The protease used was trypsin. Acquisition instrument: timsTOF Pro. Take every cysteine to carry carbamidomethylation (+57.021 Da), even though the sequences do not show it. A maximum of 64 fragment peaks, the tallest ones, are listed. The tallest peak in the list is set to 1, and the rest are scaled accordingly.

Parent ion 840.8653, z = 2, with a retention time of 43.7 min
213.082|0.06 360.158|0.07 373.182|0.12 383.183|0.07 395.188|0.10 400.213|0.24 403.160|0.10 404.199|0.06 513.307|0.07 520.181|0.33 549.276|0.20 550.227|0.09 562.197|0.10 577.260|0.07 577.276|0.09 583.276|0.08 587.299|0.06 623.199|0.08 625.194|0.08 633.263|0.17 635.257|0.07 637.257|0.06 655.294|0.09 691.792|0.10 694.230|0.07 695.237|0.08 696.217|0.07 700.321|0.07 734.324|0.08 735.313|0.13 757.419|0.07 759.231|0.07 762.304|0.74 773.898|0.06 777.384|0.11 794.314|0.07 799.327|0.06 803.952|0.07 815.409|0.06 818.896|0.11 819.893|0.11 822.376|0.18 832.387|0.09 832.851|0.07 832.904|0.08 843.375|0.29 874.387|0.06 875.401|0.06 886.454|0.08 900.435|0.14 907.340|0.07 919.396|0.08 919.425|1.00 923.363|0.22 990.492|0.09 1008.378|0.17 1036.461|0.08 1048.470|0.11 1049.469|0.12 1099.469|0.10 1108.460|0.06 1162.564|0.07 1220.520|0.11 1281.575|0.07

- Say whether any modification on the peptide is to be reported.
  Modifications to report: none.

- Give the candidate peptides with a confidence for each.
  {"PDFCLEPPYTGPCK": "high, 99%"}

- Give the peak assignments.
  919.425  y_8
762.304  b_6
520.181  b_4
822.376  y_7
633.263  b_5
1049.469  y_9+i
1220.520  b_10
1048.470  y_9
403.160  int. CLE
550.227  int. FCLE
360.158  b_3
404.199  y_3
213.082  b_2

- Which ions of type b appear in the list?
  b2, b3, b4, b5, b6 and b10.

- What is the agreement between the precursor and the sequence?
  -9.7 ppm, based on a calculated m/z of 840.8735.

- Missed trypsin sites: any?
  Zero.